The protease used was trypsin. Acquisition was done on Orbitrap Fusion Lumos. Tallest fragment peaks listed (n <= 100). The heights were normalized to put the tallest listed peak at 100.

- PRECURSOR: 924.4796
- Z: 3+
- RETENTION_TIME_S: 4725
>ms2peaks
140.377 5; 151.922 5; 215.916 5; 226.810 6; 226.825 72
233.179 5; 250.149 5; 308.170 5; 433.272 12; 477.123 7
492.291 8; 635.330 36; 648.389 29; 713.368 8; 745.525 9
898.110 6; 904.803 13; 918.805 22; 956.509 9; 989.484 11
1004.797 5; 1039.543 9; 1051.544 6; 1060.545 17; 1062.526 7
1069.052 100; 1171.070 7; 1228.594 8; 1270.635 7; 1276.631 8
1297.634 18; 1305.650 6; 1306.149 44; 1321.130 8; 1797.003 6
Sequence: [TMTpro]-QSDPEYFFK[TMTpro]EEDRLFGR
Estimated confidence: 90%
Not ruled out: none close
Elemental formula: C114[13C]14H189N27[15N]4O37; Calculated monoisotopic mass: 2770.4212 Da; Backbone bonds with an ion: 5 of 16; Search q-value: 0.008; Measured neutral mass: 2770.417 Da; Stretches of unproven order: S2-D3, P4-D12, L14-F15, G16-R17
Assigned peaks:
1069.052: y14++
635.330: b3+
648.389: y5+
918.805: precursor-NH3+++
1060.545: y14-NH3++
433.272: b1+
492.291: y4+
1062.526: b12++
1270.635: b15++